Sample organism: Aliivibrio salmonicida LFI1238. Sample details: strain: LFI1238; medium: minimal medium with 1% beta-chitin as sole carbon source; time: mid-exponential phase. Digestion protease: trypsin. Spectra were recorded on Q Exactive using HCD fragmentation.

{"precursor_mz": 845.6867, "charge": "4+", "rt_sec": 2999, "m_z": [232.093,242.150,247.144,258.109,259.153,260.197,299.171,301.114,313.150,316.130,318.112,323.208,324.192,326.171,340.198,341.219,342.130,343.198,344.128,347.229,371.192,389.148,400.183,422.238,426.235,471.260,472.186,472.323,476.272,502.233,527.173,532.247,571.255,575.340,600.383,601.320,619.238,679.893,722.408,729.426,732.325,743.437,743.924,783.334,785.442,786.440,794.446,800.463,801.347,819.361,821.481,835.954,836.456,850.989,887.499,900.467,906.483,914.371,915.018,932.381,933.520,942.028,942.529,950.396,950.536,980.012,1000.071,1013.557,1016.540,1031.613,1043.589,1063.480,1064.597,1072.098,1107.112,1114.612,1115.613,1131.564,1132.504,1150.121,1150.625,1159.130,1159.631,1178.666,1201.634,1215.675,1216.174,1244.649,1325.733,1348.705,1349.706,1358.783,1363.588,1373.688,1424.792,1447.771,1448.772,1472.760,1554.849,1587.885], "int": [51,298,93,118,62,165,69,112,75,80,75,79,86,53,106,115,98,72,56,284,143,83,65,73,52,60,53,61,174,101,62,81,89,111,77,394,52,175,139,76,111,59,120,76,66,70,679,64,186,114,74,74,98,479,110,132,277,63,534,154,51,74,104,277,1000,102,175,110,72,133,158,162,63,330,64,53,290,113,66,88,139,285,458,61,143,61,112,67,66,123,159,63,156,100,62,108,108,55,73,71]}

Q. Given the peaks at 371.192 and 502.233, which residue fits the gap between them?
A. A difference of 131.041 is observed; it matches methionine (M), residue mass 131.040.

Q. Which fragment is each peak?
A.
260.197 → y2
347.229 → y3
476.272 → y4
575.340 → y5
722.408 → y6
821.481 → y7
1031.613 → y9
1358.783 → y12
679.893 → y12++
743.924 → y13++
1587.885 → y14
794.446 → y14++
850.989 → y15++
915.018 → y16++
950.536 → y17++
1000.071 → y18++
1043.589 → y19++
1072.098 → y20++
1115.613 → y21++
1159.130 → y22++
1215.675 → y23++
242.150 → b3
371.192 → b4
502.233 → b5
732.325 → b7
819.361 → b8
950.396 → b9
1063.480 → b10
785.442 → y14-H2O++
942.028 → y17-NH3++
1150.121 → y22-H2O++
1150.625 → y22-NH3++
801.347 → b8-H2O
932.381 → b9-H2O
1132.504 → b11-H2O
1363.588 → b14-H2O
343.198 → a4
232.093 → int. SSG
247.144 → int. VF
258.109 → int. AGE
299.171 → int. VAQ
318.112 → int. GEM
389.148 → int. AGEM
942.529 → y17-NH3++ M+1
1159.631 → y22++ M+1
1216.174 → y23++ M+1

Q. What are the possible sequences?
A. IAGEMTESMLSSGSVAQITQGNRPIVFVESIK
Certainty: 99%
Likely co-fragmented peptide: QIVFSTIDALPEDLK, 2+, precursor 844.96. Ions: b3 341.219, y5 601.320, y8 900.467, y9 1013.557, y11 1201.634, y12 1348.705, y13 1447.771